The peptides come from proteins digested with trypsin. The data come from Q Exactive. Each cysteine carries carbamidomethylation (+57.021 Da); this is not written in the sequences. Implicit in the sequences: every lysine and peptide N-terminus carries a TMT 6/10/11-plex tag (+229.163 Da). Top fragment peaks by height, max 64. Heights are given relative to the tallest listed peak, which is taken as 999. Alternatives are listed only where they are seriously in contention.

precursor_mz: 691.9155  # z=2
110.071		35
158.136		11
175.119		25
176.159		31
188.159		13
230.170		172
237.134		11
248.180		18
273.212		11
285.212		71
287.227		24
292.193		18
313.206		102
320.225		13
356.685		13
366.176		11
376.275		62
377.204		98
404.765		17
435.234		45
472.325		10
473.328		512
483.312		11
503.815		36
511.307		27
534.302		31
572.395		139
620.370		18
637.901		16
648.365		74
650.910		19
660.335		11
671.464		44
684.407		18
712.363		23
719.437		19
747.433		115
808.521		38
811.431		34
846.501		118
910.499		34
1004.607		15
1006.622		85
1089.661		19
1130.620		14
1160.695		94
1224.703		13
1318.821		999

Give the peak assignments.
  376.275 y(1) +K
  473.328 y(2) +P
  572.395 y(3) +V
  671.464 y(4) +V
  808.521 y(5) +H
  404.765 y(5)^2
  1006.622 y(7) +PT
  503.815 y(7)^2
  377.204 b(1) +M(+15.99)
  712.363 b(4) +PTH
  356.685 b(4)^2
  811.431 b(5) +V
  910.499 b(6) +V
  511.307 b(3)-64
  648.365 b(4)-64
  747.433 b(5)-64
  846.501 b(6)-64
  435.234 internal PTHV
  534.302 internal PTHVV
  110.071 imm(H)
  230.170 cleaved tag

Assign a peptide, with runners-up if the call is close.
M(+15.99)PTHVVPK
Certainty: 0.99

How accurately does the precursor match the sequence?
m/z (calc) = 691.9151; error = +0.5 ppm.

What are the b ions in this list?
b1, b4, b5 and b6.

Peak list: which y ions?
y1, y2, y3, y4, y5 and y7.